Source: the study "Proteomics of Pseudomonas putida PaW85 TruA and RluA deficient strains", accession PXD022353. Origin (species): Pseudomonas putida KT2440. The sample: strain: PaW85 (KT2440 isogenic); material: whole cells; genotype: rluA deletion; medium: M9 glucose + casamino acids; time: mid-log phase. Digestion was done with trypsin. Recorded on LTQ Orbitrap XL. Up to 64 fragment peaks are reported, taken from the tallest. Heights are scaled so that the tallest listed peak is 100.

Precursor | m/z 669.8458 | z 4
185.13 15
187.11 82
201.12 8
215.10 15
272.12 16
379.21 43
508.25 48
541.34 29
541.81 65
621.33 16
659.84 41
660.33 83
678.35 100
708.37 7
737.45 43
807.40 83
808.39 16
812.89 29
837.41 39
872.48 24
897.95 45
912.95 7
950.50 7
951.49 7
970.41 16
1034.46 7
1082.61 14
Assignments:
- y3 +FGR, 379.21
- y4 +E, 508.25
- y5 +L, 621.33
- y6 +G, 678.35
- y7 +E, 807.40
- b5, 541.34
- b7 +PV, 737.45
- a2, 201.12
- int LA, 185.13
ID: DLAKLPVPKEVC[Carbamidomethyl]EAYGVEGLEFGR [0.90]
Matched intensity: 43% | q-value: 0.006 | Protein match: NADP-dependent malic enzyme (maeB, Q88CU5) | Position in protein: 350-373 | Organism: Pseudomonas putida | Residues the ladder does not order: D1-L5, P6-V7, P8-V17, F22-R24